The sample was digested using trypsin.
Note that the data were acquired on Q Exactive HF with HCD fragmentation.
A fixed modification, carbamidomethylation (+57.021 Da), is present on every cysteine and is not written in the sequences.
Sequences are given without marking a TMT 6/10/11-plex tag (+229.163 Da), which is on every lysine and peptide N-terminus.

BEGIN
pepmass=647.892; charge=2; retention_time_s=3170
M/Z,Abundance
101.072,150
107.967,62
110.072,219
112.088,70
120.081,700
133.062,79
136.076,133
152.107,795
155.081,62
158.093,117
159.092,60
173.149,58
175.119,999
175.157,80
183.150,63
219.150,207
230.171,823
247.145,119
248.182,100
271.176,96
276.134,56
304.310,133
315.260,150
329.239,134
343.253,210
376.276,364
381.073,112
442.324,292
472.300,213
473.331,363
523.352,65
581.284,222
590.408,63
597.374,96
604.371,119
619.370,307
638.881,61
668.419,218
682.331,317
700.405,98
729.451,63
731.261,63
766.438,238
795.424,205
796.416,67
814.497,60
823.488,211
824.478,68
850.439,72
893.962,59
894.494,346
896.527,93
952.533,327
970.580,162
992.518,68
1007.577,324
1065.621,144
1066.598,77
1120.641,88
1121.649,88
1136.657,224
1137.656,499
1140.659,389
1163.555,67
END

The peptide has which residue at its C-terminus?
The residue is arginine (R).

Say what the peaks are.
immonium Q: 101.07
immonium R-NH3: 112.09
immonium F: 120.08
y1-NH3: 158.09
y1: 175.12
cleaved tag: 230.17
y2-NH3: 271.18
a1: 315.26
b1: 343.25
b2: 472.30
b3: 619.37
p-H2O^2: 638.88
b4: 766.44
y6: 823.49
b5: 894.49
y7: 952.53
b6: 1007.58

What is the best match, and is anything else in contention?
IEFFQLLR
Confidence: almost certain